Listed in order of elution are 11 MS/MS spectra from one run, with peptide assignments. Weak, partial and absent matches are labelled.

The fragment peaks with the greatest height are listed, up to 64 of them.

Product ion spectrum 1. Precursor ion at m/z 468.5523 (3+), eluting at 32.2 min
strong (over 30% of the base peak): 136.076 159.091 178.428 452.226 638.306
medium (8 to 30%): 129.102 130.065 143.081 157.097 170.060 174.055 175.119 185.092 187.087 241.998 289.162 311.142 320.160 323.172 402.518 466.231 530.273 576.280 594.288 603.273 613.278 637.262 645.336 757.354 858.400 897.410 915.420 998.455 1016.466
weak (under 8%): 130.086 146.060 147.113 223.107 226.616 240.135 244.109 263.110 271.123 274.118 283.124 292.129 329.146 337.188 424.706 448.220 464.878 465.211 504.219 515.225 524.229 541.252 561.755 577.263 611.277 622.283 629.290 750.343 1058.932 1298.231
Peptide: AASGTTGTYQEW[+3.9949]K
Match confidence: 0.90
Mods: oxidation to kynurenine on W12
Residues the ladder does not order: S3-T5
What each peak is: y1 = 147.113 | y2 = 337.188 | y3 = 466.231 | y4 = 594.288 | y5 = 757.354 | y6 = 858.400 | y7 = 915.420 | y8 = 1016.466 | b2 = 143.081 | y1-H2O = 129.102 | y1-NH3 = 130.086 | y2-NH3 = 320.160 | y3-H2O = 448.220 | y4-H2O = 576.280 | y4-NH3 = 577.263 | y7-H2O = 897.410 | y8-H2O = 998.455 | y11-H2O²⁺ = 622.283 | b8-H2O = 629.290 | immonium Y = 136.076 | immonium W = 159.091

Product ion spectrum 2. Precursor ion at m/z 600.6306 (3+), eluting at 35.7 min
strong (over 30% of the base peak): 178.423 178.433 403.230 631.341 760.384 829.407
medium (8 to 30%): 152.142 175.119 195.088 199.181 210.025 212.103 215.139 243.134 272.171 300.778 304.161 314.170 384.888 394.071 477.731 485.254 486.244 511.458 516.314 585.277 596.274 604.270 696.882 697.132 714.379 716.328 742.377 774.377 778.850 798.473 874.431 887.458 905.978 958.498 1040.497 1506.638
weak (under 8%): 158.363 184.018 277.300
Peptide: IIRS[+27.9949]SEDPNEDIVER
Match confidence: 0.35
Other candidates: IIRSS[+27.9949]EDPNEDIVER (0.35); [+27.9949]-IIRSSEDPNEDIVER (0.20)
Too few site-determining ions to place the modification firmly.
What each peak is (best match): y1 = 175.119 | y2 = 304.161 | y3 = 403.230 | y4 = 516.314 | y5 = 631.341 | y6 = 760.384 | y7 = 874.431 | y8²⁺ = 486.244 | b6 = 714.379 | b7 = 829.407 | b9 = 1040.497 | b10²⁺ = 585.277 | y6-H2O = 742.377 | y8-NH3²⁺ = 477.731 | y13-NH3²⁺ = 778.850 | a2 = 199.181 | int. PN = 212.103

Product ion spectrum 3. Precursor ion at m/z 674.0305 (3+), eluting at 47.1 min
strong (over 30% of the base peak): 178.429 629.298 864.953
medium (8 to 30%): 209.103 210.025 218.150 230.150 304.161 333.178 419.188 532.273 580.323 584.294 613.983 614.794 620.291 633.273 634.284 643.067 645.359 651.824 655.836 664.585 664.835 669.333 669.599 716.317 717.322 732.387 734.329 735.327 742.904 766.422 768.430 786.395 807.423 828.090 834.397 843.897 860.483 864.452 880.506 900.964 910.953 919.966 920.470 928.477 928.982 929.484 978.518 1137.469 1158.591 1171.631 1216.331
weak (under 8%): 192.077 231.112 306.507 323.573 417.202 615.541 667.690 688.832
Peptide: TWRNDLISATKTQVADAK isolated at M+2
Match confidence: 0.70
What each peak is: y2 = 218.150 | y3 = 333.178 | y7 = 732.387 | y8 = 860.483 | b6 = 786.395 | b10 = 1158.591 | b16²⁺ = 900.964 | prec-NH3³⁺ = 667.690

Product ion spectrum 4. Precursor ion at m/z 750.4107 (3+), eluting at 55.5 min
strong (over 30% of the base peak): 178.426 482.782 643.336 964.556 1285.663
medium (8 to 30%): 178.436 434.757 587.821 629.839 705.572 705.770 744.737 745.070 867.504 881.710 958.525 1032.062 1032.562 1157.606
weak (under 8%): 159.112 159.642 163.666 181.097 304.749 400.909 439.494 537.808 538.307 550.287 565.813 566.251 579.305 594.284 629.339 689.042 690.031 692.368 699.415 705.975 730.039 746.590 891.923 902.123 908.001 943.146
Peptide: SVFTVTRQTHQPPAPNSLIR
Match confidence: 0.90
Mods: none
Residues the ladder does not order: S1-V2, V5-H10, P13-A14, P15-R20
What each peak is: y6 = 699.415 | y8 = 867.504 | y9 = 964.556 | y9²⁺ = 482.782 | y16²⁺ = 908.001 | y17²⁺ = 958.525 | y18²⁺ = 1032.062 | b10 = 1157.606 | b10²⁺ = 579.305 | b11 = 1285.663 | b11²⁺ = 643.336 | y10-H2O²⁺ = 537.808 | a2 = 159.112 | prec-NH3³⁺ = 744.737 | prec-NH3³⁺+i = 745.070 | y18²⁺+i = 1032.562

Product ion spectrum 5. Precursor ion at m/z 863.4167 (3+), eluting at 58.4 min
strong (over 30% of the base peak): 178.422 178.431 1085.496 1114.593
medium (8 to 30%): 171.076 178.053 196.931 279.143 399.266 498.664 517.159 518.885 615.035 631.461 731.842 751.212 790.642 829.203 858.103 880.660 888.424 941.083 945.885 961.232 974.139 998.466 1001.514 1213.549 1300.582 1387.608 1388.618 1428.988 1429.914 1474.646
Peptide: GM[+15.9949]TRPLS[+27.9949]TLISSSQSC[+57.0215]QYTLDAK
Match confidence: 0.15
Other candidates: GM[+15.9949]TRPLST[+27.9949]LISSSQSC[+57.0215]QYTLDAK (0.10); GM[+15.9949]T[+27.9949]RPLSTLISSSQSC[+57.0215]QYTLDAK (0.10); [+27.9949]-GM[+15.9949]TRPLSTLISSSQSC[+57.0215]QYTLDAK (0.05)
Too few site-determining ions to place the modification firmly.
What each peak is (best match): y8 = 998.466 | y9 = 1085.496 | y10 = 1213.549 | y11 = 1300.582 | y12 = 1387.608 | y13 = 1474.646 | b8 = 888.424 | b9 = 1001.514 | b10 = 1114.593 | y12+i = 1388.618

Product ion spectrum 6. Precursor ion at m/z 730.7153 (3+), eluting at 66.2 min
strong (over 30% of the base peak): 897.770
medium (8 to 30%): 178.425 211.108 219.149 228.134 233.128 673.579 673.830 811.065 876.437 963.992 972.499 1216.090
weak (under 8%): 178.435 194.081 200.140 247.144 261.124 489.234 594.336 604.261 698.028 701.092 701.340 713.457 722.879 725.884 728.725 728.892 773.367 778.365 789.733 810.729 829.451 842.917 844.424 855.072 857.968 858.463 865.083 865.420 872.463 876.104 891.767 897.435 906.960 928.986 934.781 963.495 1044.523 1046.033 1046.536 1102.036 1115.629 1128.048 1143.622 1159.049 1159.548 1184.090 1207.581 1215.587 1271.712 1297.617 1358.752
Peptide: VFS[+27.9949]NGADLSGVTEEAPLKLSK
Match confidence: 0.35
What each peak is: y10 = 1115.629 | y12 = 1271.712 | y13 = 1358.752 | y16²⁺ = 829.451 | y17²⁺ = 857.968 | y19²⁺ = 972.499 | y20²⁺ = 1046.033 | b2 = 247.144 | y19-H2O²⁺ = 963.495 | y19-NH3²⁺ = 963.992 | a2 = 219.149 | y17²⁺+i = 858.463 | y20²⁺+i = 1046.536

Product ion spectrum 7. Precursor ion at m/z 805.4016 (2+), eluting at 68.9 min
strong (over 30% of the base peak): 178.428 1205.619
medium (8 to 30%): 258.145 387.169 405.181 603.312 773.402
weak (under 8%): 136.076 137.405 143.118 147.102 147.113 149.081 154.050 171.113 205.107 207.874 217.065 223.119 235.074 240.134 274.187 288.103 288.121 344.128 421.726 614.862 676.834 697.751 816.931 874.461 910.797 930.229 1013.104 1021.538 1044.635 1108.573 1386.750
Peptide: AVSM[+15.9949]PSFS[+27.9949]ILGSDVR
Match confidence: 0.45
Other candidates: AVSM[+15.9949]PSFSILGS[+27.9949]DVR (0.40)
Too few site-determining ions to place the modification firmly.
What each peak is (best match): y2 = 274.187 | y8 = 874.461 | y9 = 1021.538 | y10 = 1108.573 | y11 = 1205.619 | y11²⁺ = 603.312 | y12²⁺ = 676.834 | b2 = 171.113 | b3 = 258.145 | b4 = 405.181 | b3-H2O = 240.134 | b4-H2O = 387.169 | a2 = 143.118 | prec-CH4SO²⁺ = 773.402 | int. SM[+15.9949]-H2O = 217.065 | int. SM[+15.9949] = 235.074

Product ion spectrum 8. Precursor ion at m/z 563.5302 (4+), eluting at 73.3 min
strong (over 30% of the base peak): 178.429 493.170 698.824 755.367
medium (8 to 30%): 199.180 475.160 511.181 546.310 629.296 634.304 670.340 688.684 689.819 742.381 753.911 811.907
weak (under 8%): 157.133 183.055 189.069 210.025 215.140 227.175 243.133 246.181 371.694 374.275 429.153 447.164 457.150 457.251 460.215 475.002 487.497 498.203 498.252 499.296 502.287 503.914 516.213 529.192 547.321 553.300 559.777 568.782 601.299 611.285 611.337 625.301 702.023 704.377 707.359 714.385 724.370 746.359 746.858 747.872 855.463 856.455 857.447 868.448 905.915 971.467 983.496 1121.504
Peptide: MGPTELLIEMEDW[+31.9898]KGDKVK
Match confidence: 0.75
Other candidates: MGPTELLIEM[+31.9898]EDWKGDKVK (0.10)
Too few site-determining ions to place the modification firmly.
What each peak is (best match): y2 = 246.181 | y3 = 374.275 | y9²⁺ = 568.782 | y10²⁺ = 634.304 | y11²⁺ = 698.824 | y12²⁺ = 755.367 | y12³⁺ = 503.914 | y13²⁺ = 811.907 | y14²⁺ = 868.448 | y16²⁺ = 983.496 | y18³⁺ = 707.359 | b2 = 189.069 | b5 = 516.213 | b6 = 629.296 | b7 = 742.381 | b8 = 855.463 | y9-H2O²⁺ = 559.777 | y10-H2O²⁺ = 625.301 | y11-H2O²⁺ = 689.819 | y12-H2O²⁺ = 746.359 | y12-NH3²⁺ = 746.858 | b5-H2O = 498.203 | b6-H2O = 611.285 | b7-H2O = 724.370 | a6 = 601.299 | a7 = 714.385 | int. LL-CO = 199.180 | int. EL-CO = 215.140 | int. LL = 227.175 | int. EL = 243.133

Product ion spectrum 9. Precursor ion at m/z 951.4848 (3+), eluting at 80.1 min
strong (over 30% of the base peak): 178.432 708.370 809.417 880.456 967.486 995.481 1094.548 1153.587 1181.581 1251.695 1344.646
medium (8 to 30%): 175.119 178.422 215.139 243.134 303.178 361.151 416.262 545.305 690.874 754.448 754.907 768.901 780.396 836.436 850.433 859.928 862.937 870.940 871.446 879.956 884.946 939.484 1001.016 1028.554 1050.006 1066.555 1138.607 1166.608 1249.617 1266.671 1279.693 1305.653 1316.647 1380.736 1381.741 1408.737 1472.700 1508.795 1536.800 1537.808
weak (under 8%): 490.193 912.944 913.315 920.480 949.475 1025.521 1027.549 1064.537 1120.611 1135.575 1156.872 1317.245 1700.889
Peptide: LELELRPTGEIEQYS[+27.9949]VSATYELQR
Match confidence: 0.55
Other candidates: LELELRPTGEIEQYSVS[+27.9949]ATYELQR (0.30)
Too few site-determining ions to place the modification firmly.
What each peak is (best match): y1 = 175.119 | y2 = 303.178 | y3 = 416.262 | y4 = 545.305 | y5 = 708.370 | y6 = 809.417 | y7 = 880.456 | y8 = 967.486 | y9 = 1066.555 | y10 = 1181.581 | y11 = 1344.646 | y12 = 1472.700 | y18²⁺ = 1050.006 | y22²⁺ = 1305.653 | b2 = 243.134 | b6 = 754.448 | b10 = 1138.607 | b11 = 1251.695 | b12 = 1380.736 | b12²⁺ = 690.874 | b13 = 1508.795 | b13²⁺ = 754.907 | b14²⁺ = 836.436 | y8-H2O = 949.475 | b10-H2O = 1120.611 | b15-H2O²⁺ = 884.946 | b19-NH3²⁺ = 1064.537 | a2 = 215.139 | b12+i = 1381.741

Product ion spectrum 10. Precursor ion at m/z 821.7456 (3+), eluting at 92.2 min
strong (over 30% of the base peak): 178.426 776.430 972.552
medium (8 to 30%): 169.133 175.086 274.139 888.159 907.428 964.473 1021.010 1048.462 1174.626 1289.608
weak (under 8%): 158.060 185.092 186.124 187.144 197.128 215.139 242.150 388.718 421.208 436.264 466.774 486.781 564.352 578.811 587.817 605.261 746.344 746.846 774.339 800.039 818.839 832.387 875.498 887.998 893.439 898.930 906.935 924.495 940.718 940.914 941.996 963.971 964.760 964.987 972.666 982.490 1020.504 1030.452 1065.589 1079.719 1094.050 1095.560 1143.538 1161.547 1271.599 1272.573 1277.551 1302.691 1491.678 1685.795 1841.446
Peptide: TIDQM[+15.9949]LNSELQW[+15.9949]PVPDIYLR
Match confidence: 0.90
Mods: oxidation on M5 and oxidation on W12
Residues the ladder does not order: T1-I2, D3-M5, L6-N7, S8-E9, P15-D16, I17-R20
What each peak is: y4 = 564.352 | y6 = 776.430 | y6²⁺ = 388.718 | y7 = 875.498 | y8 = 972.552 | y8²⁺ = 486.781 | y9 = 1174.626 | y9²⁺ = 587.817 | y10 = 1302.691 | b2 = 215.139 | b5 = 605.261 | b7 = 832.387 | b9 = 1048.462 | b10 = 1161.547 | b11 = 1289.608 | b12 = 1491.678 | y9-H2O²⁺ = 578.811 | b2-H2O = 197.128 | b9-H2O = 1030.452 | b10-H2O = 1143.538 | b11-H2O = 1271.599 | b11-NH3 = 1272.573 | a2 = 187.144 | int. LQ = 242.150

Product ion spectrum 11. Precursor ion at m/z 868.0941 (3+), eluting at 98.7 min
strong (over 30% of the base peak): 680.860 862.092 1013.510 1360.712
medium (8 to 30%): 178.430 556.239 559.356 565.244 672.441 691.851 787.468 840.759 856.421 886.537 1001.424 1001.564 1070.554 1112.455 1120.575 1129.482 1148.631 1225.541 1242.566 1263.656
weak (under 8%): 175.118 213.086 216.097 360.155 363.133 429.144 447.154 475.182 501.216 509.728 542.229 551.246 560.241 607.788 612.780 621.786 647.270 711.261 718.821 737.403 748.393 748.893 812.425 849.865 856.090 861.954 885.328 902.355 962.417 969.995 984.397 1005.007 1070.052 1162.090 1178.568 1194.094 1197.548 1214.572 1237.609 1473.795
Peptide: QSM[+15.9949]TLSSEVQIPDFDVDLGTILR with a sodium ion in place of a proton (+21.982 Da) (unlocalised)
Match confidence: 0.90
What each peak is: y1 = 175.118 | y5 = 559.356 | y6 = 672.441 | y7 = 787.468 | y8 = 886.537 | y9 = 1001.564 | y10 = 1148.631 | y11 = 1263.656 | y12 = 1360.712 | y12²⁺ = 680.860 | y13 = 1473.795 | y13²⁺ = 737.403 | y17²⁺ = 969.995 | y18²⁺ = 1013.510 | y19²⁺ = 1070.052 | y20²⁺ = 1120.575 | y21²⁺ = 1194.094 | y22²⁺ = 1237.609 | b2 = 216.097 | b3 = 363.133 | b8 = 902.355 | b9 = 1001.424 | b10 = 1129.482 | b11 = 1242.566 | y21-CH4SO²⁺ = 1162.090 | b4-NH3 = 447.154 | b5-NH3 = 560.241 | b6-NH3 = 647.270 | b8-NH3 = 885.328 | b9-NH3 = 984.397 | b10-NH3 = 1112.455 | b11-CH4SO = 1178.568 | b11-NH3 = 1225.541 | a11 = 1214.572 | prec-H2O³⁺ = 862.092 | int. PD = 213.086 | int. PDF = 360.155 | int. PDFD = 475.182 | y19²⁺+i = 1070.554

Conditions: The sample originates from Homo sapiens. Cleavage enzyme: trypsin. Spectra from Orbitrap Fusion Lumos, fragmentation method HCD.